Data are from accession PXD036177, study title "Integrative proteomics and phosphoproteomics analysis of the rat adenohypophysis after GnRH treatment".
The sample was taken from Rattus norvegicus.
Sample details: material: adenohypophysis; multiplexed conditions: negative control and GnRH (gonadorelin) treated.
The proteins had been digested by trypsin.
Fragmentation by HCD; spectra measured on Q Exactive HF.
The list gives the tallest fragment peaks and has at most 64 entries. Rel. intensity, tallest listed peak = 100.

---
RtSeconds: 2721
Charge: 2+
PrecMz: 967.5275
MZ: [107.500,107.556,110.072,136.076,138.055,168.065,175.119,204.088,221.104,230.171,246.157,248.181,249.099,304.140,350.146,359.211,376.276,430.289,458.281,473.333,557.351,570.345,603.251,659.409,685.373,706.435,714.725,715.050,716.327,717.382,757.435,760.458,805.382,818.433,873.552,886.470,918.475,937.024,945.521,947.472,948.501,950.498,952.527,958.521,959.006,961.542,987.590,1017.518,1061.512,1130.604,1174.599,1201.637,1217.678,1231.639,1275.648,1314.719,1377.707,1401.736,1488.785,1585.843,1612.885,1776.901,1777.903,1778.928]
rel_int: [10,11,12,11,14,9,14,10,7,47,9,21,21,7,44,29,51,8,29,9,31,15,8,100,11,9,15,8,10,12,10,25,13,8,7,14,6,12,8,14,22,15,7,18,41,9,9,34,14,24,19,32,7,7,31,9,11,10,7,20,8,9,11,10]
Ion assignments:
659.409,y3
376.276,y1
230.171,cleaved tag
959.006,prec-NH3^2
1275.648,b9
557.351,b3
359.211,b1
458.281,b2
760.458,y4
1174.599,b8
958.521,prec-H2O^2
1061.512,b7
947.472,b6
717.382,b4
1377.707,y9
987.590,y6
430.289,a2
818.433,b5
1217.678,y8
ID: [TMT6plex]-EVVC[Carbamidomethyl]TENLTPWK[TMT6plex] [almost certain, 99%]
Elemental formula: C81[13C]8H142N18[15N]2O25S; Error: +1.0 ppm; Matched intensity: 46%; Protein: Phosphatidylinositol glycan anchor biosynthesis, class T (Pigt, A0A8I6GIH3); Position in protein: 181-192; Precursor neutral mass: 1933.040 Da; Stretches of unproven order: P10-W11